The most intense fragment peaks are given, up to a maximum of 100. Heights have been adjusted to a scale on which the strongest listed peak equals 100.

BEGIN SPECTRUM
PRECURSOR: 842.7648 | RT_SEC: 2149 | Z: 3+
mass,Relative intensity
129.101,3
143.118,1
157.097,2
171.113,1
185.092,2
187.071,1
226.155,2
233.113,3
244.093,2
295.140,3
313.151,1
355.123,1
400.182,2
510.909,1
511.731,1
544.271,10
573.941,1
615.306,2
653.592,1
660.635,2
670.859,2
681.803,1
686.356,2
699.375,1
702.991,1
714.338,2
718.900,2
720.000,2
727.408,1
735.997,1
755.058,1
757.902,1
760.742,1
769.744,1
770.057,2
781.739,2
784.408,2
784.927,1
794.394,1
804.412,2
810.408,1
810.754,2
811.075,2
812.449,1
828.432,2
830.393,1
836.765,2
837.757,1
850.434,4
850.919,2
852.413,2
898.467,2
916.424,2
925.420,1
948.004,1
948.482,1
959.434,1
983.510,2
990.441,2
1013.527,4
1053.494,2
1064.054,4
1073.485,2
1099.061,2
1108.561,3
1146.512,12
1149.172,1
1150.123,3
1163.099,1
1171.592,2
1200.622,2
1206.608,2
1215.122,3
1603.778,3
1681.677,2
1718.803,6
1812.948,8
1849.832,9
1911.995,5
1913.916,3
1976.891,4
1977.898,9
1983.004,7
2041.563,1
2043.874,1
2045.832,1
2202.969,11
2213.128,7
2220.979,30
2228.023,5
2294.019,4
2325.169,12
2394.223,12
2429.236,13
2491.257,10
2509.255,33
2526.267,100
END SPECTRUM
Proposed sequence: PSQSTNVLGEAKKLNESQAPKADN (confidence 99%)
Chemical formula: C105H176N32O40; Theoretical neutral mass: 2525.2722 Da; Precursor mass error: +0.2 ppm; Cleavages seen: 14 of 23; From protein: Immunoglobulin G-binding protein A (spa, P38507); Protein's organism: Staphylococcus aureus; Observed mass: 2525.273 Da
Fragment matches: 157.097 -> a2 | 185.092 -> b2 | 295.140 -> b3-H2O | 313.151 -> b3 | 400.182 -> b4 | 544.271 -> y5 | 615.306 -> y6 | 670.859 -> b13++ | 714.338 -> b7 | 718.900 -> b14-NH3++ | 727.408 -> b14++ | 810.408 -> b8-NH3 | 830.393 -> y8 | 836.765 -> parent-H2O+++ | 850.434 -> y16++ | 898.467 -> y17-NH3++ | 948.004 -> y18-NH3++ | 959.434 -> y9 | 983.510 -> b19-NH3++ | 1013.527 -> y19++ | 1064.054 -> y20++ | 1073.485 -> y10 | 1099.061 -> y21-NH3++ | 1163.099 -> y22-NH3++ | 1171.592 -> y22++ | 1206.608 -> y23-NH3++ | 1215.122 -> y23++ | 1812.948 -> y17 | 1911.995 -> b18 | 1983.004 -> b19 | 2325.169 -> y22-NH3 | 2394.223 -> b23 | 2429.236 -> y23 | 2526.267 -> parent

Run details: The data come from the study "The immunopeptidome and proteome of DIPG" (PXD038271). organism=Homo sapiens. No protease was used to prepare these peptides.